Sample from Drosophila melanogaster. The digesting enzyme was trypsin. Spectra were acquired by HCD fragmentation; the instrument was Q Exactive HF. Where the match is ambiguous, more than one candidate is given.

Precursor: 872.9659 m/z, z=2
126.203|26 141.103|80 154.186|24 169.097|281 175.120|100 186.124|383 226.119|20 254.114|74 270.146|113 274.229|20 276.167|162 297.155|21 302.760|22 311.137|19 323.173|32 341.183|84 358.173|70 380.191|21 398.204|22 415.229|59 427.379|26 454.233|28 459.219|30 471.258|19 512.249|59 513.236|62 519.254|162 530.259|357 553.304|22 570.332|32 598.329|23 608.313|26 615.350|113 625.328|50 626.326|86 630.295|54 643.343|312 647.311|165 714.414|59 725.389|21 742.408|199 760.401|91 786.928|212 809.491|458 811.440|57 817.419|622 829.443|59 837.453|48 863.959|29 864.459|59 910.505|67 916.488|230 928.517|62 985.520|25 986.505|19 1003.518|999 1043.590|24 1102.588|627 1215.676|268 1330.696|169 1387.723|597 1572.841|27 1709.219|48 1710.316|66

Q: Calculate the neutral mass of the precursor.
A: The m/z less the proton mass (1.00728), all multiplied by 2, is 1743.917 Da.

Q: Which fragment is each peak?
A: 175.120 -> y1, 276.167 -> y2, 519.254 -> y5, 647.311 -> y6, 760.401 -> y7, 817.419 -> y8, 916.488 -> y9, 1003.518 -> y10, 1102.588 -> y11, 1215.676 -> y12, 1330.696 -> y13, 1387.723 -> y14, 1572.841 -> y15, 786.928 -> y15^2, 837.453 -> y16^2, 415.229 -> b4, 530.259 -> b5, 643.343 -> b6, 742.408 -> b7, 829.443 -> b8, 928.517 -> b9, 341.183 -> b3-17, 398.204 -> b4-17, 512.249 -> b5-18, 513.236 -> b5-17, 625.328 -> b6-18, 725.389 -> b7-17, 811.440 -> b8-18, 910.505 -> b9-18, 615.350 -> a6, 714.414 -> a7, 863.959 -> precursor-18^2, 864.459 -> precursor-17^2, 358.173 -> int K[Carbamidomethyl]GD, 459.219 -> int TK[Carbamidomethyl]GD, 471.258 -> int K[Carbamidomethyl]GDI

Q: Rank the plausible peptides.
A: ATK[Carbamidomethyl]GDIVSVGLQGGETR
Estimated confidence: 0.90
Alternatives: none found

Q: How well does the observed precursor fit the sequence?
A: Calc. m/z 872.9630, error +3.3 ppm.